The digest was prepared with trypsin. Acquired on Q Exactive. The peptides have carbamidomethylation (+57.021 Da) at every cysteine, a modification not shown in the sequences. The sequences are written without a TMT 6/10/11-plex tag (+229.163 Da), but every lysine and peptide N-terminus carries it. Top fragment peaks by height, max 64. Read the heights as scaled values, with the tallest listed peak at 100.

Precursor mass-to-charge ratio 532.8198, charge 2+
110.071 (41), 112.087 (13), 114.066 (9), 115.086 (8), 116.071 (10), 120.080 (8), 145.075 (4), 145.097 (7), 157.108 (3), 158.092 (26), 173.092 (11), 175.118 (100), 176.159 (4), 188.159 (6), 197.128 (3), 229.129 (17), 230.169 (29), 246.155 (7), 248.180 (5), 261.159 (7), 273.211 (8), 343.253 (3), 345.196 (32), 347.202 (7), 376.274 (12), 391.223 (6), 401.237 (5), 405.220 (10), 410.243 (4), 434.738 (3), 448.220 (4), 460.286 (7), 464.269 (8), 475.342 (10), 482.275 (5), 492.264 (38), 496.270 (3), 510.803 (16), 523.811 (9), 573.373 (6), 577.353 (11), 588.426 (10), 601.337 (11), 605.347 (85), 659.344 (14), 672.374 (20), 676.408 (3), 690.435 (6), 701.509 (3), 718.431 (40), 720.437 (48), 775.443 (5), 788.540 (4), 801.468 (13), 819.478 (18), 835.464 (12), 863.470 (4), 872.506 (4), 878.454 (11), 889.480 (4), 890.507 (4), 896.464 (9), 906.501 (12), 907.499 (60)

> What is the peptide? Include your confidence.
* DFLITAR | 99%

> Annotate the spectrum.
112.087	Imm-R-NH3
120.080	Imm-F
145.097	int(TA-CO)
157.108	y1-H2O
158.092	y1-NH3
173.092	int(TA)
175.118	y1
229.129	y2-NH3
230.169	tag ion
246.155	y2
261.159	int(FL)
345.196	b1
347.202	y3
460.286	y4
464.269	a2
492.264	b2
523.811	parent-H2O++
573.373	y5
577.353	a3
605.347	b3
690.435	a4
718.431	b4
720.437	y6
801.468	b5-H2O
819.478	b5
872.506	b6-H2O
890.507	b6

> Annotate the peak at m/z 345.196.
At m/z 345.196 the ion is b1, which denotes the first residue (D), charge 1+.

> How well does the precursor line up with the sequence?
Taking 532.8187 as the calculated m/z, the error equals +2.0 ppm.

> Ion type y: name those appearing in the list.
y1, y2, y3, y4, y5 and y6.